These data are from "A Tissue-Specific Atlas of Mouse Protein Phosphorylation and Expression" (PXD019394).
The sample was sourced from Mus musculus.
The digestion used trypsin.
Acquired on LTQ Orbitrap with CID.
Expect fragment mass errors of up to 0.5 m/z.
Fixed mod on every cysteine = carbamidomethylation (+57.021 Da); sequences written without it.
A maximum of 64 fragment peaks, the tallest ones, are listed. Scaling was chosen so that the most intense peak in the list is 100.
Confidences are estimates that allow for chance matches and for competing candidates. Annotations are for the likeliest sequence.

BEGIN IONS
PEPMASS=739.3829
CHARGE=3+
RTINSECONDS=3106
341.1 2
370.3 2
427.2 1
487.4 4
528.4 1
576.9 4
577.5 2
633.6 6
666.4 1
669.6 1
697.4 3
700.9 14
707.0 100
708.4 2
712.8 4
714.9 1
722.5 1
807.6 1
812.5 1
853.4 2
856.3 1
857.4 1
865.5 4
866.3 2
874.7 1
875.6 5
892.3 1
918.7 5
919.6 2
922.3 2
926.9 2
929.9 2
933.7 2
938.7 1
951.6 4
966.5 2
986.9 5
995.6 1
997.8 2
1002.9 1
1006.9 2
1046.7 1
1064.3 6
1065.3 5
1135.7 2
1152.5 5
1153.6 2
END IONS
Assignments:
707.0 → prec-H3PO4^3
1064.3 → b10
986.9 → b19-H3PO4^2
1152.5 → y10
1065.3 → b10+i
487.4 → y4
576.9 → y10^2
865.5 → b16^2
370.3 → b4-H3PO4
853.4 → b9-H3PO4
966.5 → b10-H3PO4
1153.6 → y10+i
Peptide: RGSS(+79.97)PGSLEIPKDLPDILNK
ID confidence: moderate
Could also be: RGS(+79.97)SPGSLEIPKDLPDILNK [very low]; RGSSPGS(+79.97)LEIPKDLPDILNK [very low]
The fragments leave the site open.